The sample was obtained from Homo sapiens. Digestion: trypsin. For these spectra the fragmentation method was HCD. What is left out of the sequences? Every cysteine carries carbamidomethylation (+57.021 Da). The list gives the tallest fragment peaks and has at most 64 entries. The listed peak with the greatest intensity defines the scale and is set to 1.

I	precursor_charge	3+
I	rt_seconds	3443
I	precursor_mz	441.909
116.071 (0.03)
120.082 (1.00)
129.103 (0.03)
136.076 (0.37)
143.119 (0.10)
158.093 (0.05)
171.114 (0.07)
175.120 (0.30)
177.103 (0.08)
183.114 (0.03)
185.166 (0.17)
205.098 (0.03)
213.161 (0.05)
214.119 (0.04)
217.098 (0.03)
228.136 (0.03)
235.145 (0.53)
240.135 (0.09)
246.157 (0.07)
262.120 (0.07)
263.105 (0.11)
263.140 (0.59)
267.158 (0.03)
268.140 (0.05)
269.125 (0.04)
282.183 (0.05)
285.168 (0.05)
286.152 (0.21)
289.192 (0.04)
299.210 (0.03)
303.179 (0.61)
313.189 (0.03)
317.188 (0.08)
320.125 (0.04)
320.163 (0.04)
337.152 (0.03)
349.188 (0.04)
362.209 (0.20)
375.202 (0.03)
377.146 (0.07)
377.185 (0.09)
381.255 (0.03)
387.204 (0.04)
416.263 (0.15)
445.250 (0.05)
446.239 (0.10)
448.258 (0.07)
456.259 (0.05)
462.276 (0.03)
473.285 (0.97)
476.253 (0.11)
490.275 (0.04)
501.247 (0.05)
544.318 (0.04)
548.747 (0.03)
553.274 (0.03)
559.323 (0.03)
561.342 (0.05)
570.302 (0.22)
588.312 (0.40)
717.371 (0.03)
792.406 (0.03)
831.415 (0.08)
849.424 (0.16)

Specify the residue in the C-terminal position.
Arginine, symbol R.

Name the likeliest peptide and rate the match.
VYVIGGFDGLQR - 99%

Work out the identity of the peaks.
120.082 imm. F; 136.076 imm. Y; 143.119 int(IG-CO); 158.093 y_1-NH3; 171.114 int(IG); 175.120 y_1; 177.103 int(GF-CO); 185.166 int(VI-CO); 205.098 int(GF); 213.161 int(VI); 228.136 int(IGG); 235.145 a_2; 262.120 int(GGF); 263.105 int(FD); 263.140 b_2; 285.168 y_2-H2O; 286.152 y_2-NH3; 303.179 y_2; 320.125 int(GFD); 362.209 b_3; 375.202 int(IGGF); 377.146 int(GGFD); 416.263 y_3; 456.259 y_4-NH3; 473.285 y_4; 570.302 y_5-H2O; 588.312 y_5; 717.371 y_6-H2O; 792.406 y_7; 831.415 y_8-H2O; 849.424 y_8

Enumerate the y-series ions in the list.
y1, y2, y3, y4, y5, y7 and y8.

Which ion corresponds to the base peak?
It is imm. F at m/z 120.082: the immonium ion of phenylalanine.